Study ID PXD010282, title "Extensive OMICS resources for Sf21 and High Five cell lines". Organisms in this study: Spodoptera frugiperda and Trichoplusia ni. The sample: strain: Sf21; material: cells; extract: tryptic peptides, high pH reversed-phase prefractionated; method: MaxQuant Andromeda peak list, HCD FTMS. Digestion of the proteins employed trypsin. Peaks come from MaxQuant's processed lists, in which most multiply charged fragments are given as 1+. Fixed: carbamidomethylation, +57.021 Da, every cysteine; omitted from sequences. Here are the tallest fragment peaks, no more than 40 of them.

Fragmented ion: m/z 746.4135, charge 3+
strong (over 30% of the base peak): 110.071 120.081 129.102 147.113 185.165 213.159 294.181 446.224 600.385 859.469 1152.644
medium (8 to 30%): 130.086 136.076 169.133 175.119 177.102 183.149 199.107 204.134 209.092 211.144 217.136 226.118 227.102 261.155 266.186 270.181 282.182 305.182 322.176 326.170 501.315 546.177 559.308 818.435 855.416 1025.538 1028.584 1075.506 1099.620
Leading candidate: DKPSDQALVAIASNNIVVINR (confidence 0.90)
Chemical formula: C96H165N29O32; Theoretical neutral mass: 2236.2175 Da; Intensity explained: 16%; Cleavages seen: 7 of 20; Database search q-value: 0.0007; Observed mass: 2236.219 Da; Order taken from the database: D1-L8, V9-A10, S13-I16, V18-N20
Identified fragments: 600.385 y5, 175.119 y1, 1028.584 y9, 227.102 b2-NH3, 501.315 y4, 1025.538 b10, 226.118 b2-H2O, 1099.620 y10, 855.416 b8